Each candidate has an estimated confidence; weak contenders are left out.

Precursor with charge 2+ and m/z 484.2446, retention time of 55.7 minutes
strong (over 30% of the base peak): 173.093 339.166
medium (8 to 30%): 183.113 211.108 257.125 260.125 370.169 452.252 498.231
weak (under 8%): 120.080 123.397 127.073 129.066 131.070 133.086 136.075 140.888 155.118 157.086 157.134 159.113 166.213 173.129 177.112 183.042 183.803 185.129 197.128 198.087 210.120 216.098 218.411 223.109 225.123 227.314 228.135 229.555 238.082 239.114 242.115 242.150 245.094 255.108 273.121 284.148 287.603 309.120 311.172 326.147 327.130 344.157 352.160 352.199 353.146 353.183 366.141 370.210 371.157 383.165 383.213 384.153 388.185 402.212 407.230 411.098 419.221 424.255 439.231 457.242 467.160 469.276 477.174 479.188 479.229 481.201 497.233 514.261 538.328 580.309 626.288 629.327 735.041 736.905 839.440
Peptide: [-17.0265]-QVQLQQSGP - confident
Modifications: cyclisation to pyroglutamate on the N-terminus; Precursor error: -2.5 ppm; Explained intensity: 68%; Cleavages seen: 6 of 8; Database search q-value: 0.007; Protein match: Immunoglobulin heavy variable 6-1 (IGHV6-1, A0A0B4J1U7); Taxon: Homo sapiens; Order taken from the database: Q1-V2, G8-P9
Fragment ions:
ion	m/z
y2	173.093
a2	183.113
int. QS-H2O	198.087
b2	211.108
int. QS	216.098
int. VQ	228.135
y3-H2O	242.115
int. QL	242.150
int. QSG-H2O	255.108
int. QQ	257.125
y3	260.125
int. QSG	273.121
a3	311.172
int. QQS-H2O	326.147
b3	339.166
int. QQS	344.157
y4-H2O	370.169
int. QLQ	370.210
y4-NH3	371.157
y4	388.185
a4	424.255
b4	452.252
int. LQQS	457.242
int. VQLQ	469.276
y5-H2O	498.231
b5	580.309
y6	629.327

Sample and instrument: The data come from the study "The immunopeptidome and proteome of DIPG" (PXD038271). In terms of species, the sample is from Homo sapiens. Experimental condition: strain: SU-DIPG43; material: cultured cells; health: diffuse intrinsic pontine glioma; medium: tumor stem medium; extract: HLA-A2 peptide pull-down (BB7.2); method: Q Exactive Plus, nanoLC-MS/MS DDA. A protease was not used on the sample before the peptides were measured.